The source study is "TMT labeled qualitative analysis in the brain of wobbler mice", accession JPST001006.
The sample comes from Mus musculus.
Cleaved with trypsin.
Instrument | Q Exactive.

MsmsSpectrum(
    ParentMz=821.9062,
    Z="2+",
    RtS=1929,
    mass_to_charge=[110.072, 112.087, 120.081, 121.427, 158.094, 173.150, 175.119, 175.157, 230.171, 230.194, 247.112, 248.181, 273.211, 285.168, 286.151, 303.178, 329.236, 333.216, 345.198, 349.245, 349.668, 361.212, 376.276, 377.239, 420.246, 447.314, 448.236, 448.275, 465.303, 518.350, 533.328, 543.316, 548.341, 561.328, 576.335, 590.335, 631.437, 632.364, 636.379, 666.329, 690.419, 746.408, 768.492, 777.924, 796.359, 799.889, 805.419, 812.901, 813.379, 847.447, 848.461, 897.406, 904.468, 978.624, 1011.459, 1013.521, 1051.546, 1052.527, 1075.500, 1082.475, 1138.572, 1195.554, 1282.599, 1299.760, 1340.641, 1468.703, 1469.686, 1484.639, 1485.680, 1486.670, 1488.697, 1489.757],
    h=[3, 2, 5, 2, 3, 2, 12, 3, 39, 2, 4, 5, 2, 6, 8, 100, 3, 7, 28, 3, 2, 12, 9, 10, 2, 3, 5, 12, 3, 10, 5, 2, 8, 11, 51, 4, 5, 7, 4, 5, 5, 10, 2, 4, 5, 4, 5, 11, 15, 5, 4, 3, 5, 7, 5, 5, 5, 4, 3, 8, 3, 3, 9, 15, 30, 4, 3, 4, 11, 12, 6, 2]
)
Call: [+229.1629]-MSLANTGFSSDQR (very high, 99%)
Calculated mass: 1641.7984 Da
Precursor mass error: -0.3 ppm
Intensity explained: 56%
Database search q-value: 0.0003
From protein: Ras-specific guanine nucleotide-releasing factor 1 (Rasgrf1, P27671)
Protein positions: 915-927
Precursor neutral mass: 1641.798 Da
Residues the ladder does not order: S10-D11
Fragment assignments:
y1 +R: 175.12
y2 +Q: 303.18
y7: 796.36
y8 +T: 897.41
y9 +N: 1011.46
y10 +A: 1082.48
y11 +L: 1195.55
y12 +S: 1282.60
b1 +[+229.1629]-M: 361.21
b2 +S: 448.24
b3 +L: 561.33
b4 +A: 632.36
b5 +N: 746.41
b6 +T: 847.45
b7 +G: 904.47
b8 +F: 1051.55
b9 +S: 1138.57
b11 +SD: 1340.64
b12 +Q: 1468.70
y1-NH3: 158.09
y2-H2O: 285.17
y2-NH3: 286.15
b3-H2O: 543.32
a1: 333.22
a2: 420.25
a3: 533.33
precursor-H2O++: 812.90
precursor-NH3++: 813.38
imm R-NH3: 112.09
imm F: 120.08
tag ion: 230.17